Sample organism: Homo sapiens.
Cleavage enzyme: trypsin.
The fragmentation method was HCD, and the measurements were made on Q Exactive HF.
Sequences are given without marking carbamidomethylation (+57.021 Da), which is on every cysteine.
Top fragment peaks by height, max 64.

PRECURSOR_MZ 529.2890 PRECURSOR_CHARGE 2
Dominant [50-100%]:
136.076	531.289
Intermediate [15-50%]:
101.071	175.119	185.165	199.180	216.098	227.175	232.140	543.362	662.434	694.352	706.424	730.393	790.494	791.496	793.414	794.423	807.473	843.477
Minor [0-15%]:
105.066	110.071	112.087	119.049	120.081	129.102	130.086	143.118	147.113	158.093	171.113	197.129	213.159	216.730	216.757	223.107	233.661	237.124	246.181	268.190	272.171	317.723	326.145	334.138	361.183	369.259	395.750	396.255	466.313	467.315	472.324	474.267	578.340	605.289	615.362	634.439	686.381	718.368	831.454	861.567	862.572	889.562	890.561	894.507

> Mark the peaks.
175.12  y1
472.32  y4
543.36  y5
706.42  y6
807.47  y7
894.51  y8
158.09  y1-NH3
334.14  b3-H2O
223.11  a2
112.09  immonium R-NH3
136.08  immonium Y

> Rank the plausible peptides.
YSTYAALLR (confidence 99%)

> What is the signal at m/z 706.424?
The peak at m/z 706.424 is the ion y6, which here means the last 6 residues (YAALLR), charge 1+.